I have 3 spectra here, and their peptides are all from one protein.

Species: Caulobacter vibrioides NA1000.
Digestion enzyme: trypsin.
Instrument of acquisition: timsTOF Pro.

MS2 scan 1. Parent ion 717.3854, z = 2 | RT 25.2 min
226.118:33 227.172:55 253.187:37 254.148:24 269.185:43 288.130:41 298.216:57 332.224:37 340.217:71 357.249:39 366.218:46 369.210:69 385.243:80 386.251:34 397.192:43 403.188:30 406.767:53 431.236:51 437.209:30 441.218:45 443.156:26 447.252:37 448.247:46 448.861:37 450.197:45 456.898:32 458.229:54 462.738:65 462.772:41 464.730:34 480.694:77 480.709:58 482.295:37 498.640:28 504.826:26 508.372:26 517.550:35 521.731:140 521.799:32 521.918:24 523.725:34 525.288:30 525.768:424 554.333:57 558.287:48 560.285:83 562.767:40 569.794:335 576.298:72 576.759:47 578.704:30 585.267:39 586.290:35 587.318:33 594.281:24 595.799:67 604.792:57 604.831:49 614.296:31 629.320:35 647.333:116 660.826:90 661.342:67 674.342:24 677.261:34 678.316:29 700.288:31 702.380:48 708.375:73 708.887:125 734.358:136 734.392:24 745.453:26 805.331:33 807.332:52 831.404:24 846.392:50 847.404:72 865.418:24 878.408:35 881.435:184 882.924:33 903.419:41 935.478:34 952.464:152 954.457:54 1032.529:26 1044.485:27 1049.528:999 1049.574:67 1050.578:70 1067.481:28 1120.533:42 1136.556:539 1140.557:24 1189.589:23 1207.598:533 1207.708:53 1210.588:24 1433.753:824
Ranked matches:
* LIASPAFSAEDKGK 99%
Interpreted peaks:
- b2, 227.17
- b3, 298.22
- y3, 332.22
- a4, 357.25
- int. IASP, 369.21
- b4, 385.24
- y8^2, 441.22
- y4, 447.25
- b5, 482.30
- y5-18, 558.29
- y5, 576.30
- y12-17^2, 595.80
- y6-18, 629.32
- y6, 647.33
- precursor-18^2, 708.38
- y7, 734.36
- y8, 881.44
- y9, 952.46
- y10, 1049.53
- y11, 1136.56
- y12-18, 1189.59
- y12, 1207.60
- precursor, 1433.75

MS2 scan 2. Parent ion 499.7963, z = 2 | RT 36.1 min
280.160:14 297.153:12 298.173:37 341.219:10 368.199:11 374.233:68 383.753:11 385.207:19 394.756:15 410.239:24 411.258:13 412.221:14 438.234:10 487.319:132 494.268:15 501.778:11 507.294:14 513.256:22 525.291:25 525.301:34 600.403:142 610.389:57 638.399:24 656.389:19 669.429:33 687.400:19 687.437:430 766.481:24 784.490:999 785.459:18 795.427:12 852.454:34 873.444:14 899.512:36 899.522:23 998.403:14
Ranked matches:
* VDPSLLGGLK 99%
Interpreted peaks:
- int. PSL, 298.17
- int. LLGG, 341.22
- y4, 374.23
- int. PSLL, 411.26
- y5, 487.32
- b5-18, 494.27
- int. PSLLGG, 525.30
- y6, 600.40
- y7-18, 669.43
- y7, 687.44
- y8-18, 766.48
- y8, 784.49
- y9, 899.52

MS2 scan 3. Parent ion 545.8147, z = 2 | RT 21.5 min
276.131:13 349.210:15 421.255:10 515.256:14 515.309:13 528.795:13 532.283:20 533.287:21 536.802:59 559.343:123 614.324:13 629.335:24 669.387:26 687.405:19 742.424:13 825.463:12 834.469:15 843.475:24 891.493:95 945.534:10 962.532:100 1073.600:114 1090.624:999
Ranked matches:
* KAGFQPLTTK 99%
Interpreted peaks:
- y3, 349.21
- b5-17, 515.26
- b5, 532.28
- precursor-18^2, 536.80
- y5, 559.34
- b6, 629.34
- y6-18, 669.39
- y6, 687.41
- b7, 742.42
- b8-18, 825.46
- y7, 834.47
- b8, 843.48
- y8, 891.49
- y9, 962.53
- precursor, 1090.62

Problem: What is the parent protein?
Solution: ATP synthase subunit delta (atpH, B8H5I3).

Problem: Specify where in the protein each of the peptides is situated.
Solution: LIASPAFSAEDKGK (51-64), KAGFQPLTTK (72-81), VDPSLLGGLK (149-158).

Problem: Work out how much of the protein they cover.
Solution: 34 of the 184 residues, or 18%.